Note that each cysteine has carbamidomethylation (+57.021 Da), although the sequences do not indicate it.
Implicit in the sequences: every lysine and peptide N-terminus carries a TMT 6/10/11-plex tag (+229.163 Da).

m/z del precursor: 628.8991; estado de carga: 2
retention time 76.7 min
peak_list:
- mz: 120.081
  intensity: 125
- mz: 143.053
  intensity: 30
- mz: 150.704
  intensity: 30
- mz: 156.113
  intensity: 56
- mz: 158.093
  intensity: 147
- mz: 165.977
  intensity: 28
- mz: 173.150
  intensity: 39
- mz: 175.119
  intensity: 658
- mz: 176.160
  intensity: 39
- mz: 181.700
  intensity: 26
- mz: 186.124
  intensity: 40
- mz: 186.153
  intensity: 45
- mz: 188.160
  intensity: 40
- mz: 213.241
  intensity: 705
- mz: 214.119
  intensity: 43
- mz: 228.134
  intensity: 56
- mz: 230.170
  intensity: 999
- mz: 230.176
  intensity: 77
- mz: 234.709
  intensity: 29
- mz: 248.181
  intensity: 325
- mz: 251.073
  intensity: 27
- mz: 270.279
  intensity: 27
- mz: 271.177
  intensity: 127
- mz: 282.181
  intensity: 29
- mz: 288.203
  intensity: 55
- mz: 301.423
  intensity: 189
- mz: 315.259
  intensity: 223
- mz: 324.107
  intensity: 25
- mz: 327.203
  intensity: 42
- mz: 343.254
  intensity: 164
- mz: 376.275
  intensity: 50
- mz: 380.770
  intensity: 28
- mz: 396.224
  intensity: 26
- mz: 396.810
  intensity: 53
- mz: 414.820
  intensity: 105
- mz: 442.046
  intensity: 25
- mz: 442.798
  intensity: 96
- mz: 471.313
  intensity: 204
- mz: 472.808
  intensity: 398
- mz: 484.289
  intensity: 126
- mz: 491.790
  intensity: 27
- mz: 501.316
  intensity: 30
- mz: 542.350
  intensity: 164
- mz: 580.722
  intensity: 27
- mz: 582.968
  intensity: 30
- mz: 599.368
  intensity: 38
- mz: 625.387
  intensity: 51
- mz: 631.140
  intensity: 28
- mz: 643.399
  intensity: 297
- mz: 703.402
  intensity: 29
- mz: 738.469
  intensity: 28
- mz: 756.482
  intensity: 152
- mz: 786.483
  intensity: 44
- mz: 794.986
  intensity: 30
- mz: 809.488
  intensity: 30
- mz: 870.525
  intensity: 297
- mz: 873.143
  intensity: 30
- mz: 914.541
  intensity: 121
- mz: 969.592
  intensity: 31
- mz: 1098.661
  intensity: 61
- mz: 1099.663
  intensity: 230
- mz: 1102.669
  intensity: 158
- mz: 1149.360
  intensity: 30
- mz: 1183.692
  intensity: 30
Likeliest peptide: LQATLNVLR
Probability correct: 0.99
Modified residues: only the fixed ones
Molecular formula: C53[13C]4H102N15[15N]O15
Calculated mass: 1255.7815 Da
Precursor mass error: +1.7 ppm
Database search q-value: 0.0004
Measured neutral mass: 1255.784 Da
Fragment annotation: 230.17 -> cleaved tag; 175.12 -> y1; 643.40 -> b4; 870.53 -> b6; 315.26 -> a1; 471.31 -> b2; 343.25 -> b1; 542.35 -> b3; 756.48 -> b5; 158.09 -> y1-17; 271.18 -> y2-17; 484.29 -> y4-17; 914.54 -> y8; 288.20 -> y2; 625.39 -> b4-18; 786.48 -> y7; 327.20 -> LNV internal; 969.59 -> b7; 501.32 -> y4; 738.47 -> b5-18

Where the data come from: Sampled organism(s): Mus musculus. Recorded for this sample: run type: fraction series; material: hippocampus; time: 12 months of age; extract: RIPA-insoluble fraction (8 M urea, 2% SDS); tmt mix: wild type and N40K transgenic; fraction: 29. Proteins were cut into peptides with trypsin. Tandem mass spectra were obtained on Q Exactive HF by means of HCD fragmentation.